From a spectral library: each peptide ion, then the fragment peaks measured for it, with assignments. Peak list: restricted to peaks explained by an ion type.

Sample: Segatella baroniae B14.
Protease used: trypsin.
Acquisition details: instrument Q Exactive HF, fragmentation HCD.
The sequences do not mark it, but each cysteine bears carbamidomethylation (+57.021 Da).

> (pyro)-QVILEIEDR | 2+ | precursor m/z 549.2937
84.045 32 a1
86.097 999 imm(L/I)
101.071 13 imm(Q)
102.055 16 imm(E)
158.092 16 y1-NH3
175.119 178 y1
183.113 50 a2
199.180 80 IL-CO internal
211.107 16 b2
215.138 62 LE-CO internal
227.175 50 IL internal
243.133 141 LE internal
273.117 21 y2-NH3
290.145 147 y2
296.196 69 a3
324.191 212 b3
356.217 32 ILE internal
401.177 12 y3-H2O
402.159 20 y3-NH3
409.280 39 a4
419.188 189 y3
437.275 75 b4
515.248 10 y4-NH3
532.272 520 y4
566.316 13 b5
643.303 108 y5-H2O
661.314 610 y5
774.398 396 y6
887.480 27 y7
Probability correct: 99%

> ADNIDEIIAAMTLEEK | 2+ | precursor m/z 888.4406
129.103 41 y1-H2O
147.113 50 y1
187.071 107 b2
200.139 108 NI-CO internal
215.139 45 TL internal
228.135 95 NI internal
230.077 94 DN internal
245.077 55 DE internal
258.145 46 y2-H2O
276.156 91 y2
283.104 43 b3-H2O
301.114 540 b3
343.161 90 DNI internal
358.160 137 IDE internal
386.204 209 a4
387.187 143 y3-H2O
405.198 104 y3
414.199 138 b4
471.244 72 IDEI internal
472.205 65 NIDE internal
473.222 40 TLEE internal
512.198 71 b5-NH3
518.280 173 y4
529.227 94 b5
619.331 288 y5
630.269 41 a6
640.257 42 b6-H2O
641.242 140 b6-NH3
658.267 209 b6
743.354 38 a7
750.369 287 y6
754.326 105 b7-NH3
771.352 149 b7
821.406 492 y7
867.408 39 b8-NH3
892.444 826 y8
1005.528 999 y9
1118.611 416 y10
1229.643 52 y11-H2O
1247.655 283 y11
1344.674 48 y12-H2O
1362.681 777 y12
Probability correct: 99%

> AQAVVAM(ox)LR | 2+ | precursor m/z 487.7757
72.081 208 imm(V)
84.045 42 imm(Q-NH3)
86.097 414 imm(L/I)
101.071 29 imm(Q)
143.118 77 AV-CO internal
171.113 74 AV internal
172.107 64 a2
175.119 119 y1
183.076 457 b2-NH3
200.103 999 b2
254.113 68 b3-NH3
271.140 515 b3
271.176 28 y2-NH3
288.202 40 y2
299.171 37 QAV internal
342.212 57 a4
370.207 64 b4
435.238 45 y3
442.277 139 y4-CH4SO
506.275 257 y4
541.346 367 y5-CH4SO
605.344 501 y5
640.414 265 y6-CH4SO
704.412 282 y6
711.451 719 y7-CH4SO
775.449 496 y7
886.475 33 y8-NH3
Probability correct: 99%

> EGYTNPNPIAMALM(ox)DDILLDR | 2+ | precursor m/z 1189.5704
175.119 176 y1
212.103 354 NP internal
216.097 84 TN internal
282.181 77 PIA internal
290.145 107 y2
309.155 66 PNP internal
332.123 74 b3-H2O
350.132 76 b3
403.231 155 y3
422.238 121 PNPI internal
433.171 203 b4-H2O
451.183 63 b4
493.275 114 PNPIA internal
516.313 200 y4
547.217 159 b5-H2O
548.203 135 b5-NH3
565.224 116 b5
624.319 62 PNPIAM internal
629.399 283 y5
744.425 251 y6
758.312 75 b7-H2O
759.294 234 b7-NH3
776.308 135 b7
801.916 165 y14 2+
859.450 190 y7
907.467 127 y16 2+
942.485 143 y8-CH4SO
969.427 91 b9-NH3
1006.485 245 y8
1055.571 206 y9-CH4SO
1119.571 334 y9
1126.612 304 y10-CH4SO
1257.654 285 y11-CH4SO
1321.648 512 y11
1328.692 408 y12-CH4SO
1392.683 795 y12
1505.764 81 y13
1538.827 681 y14-CH4SO
1602.820 999 y14
1652.856 138 y15-CH4SO
1716.875 130 y15
1749.920 525 y16-CH4SO
1813.922 630 y16
1927.949 66 y17
Probability correct: 99%

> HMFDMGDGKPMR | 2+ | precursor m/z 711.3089
110.072 860 imm(H)
175.119 146 y1
241.112 224 a2
269.107 892 b2
386.184 53 y3-NH3
398.164 295 b3-H2O
403.211 260 y3
416.174 88 b3
531.203 162 b4
577.258 49 y10 2+
588.329 563 y5
642.782 96 y11 2+
702.801 113 prec-NH3 2+
703.349 87 y6
760.375 206 y7
834.286 109 b7
891.419 389 y8
1006.444 308 y9
1153.513 999 y10
1284.552 414 y11
Probability correct: 99%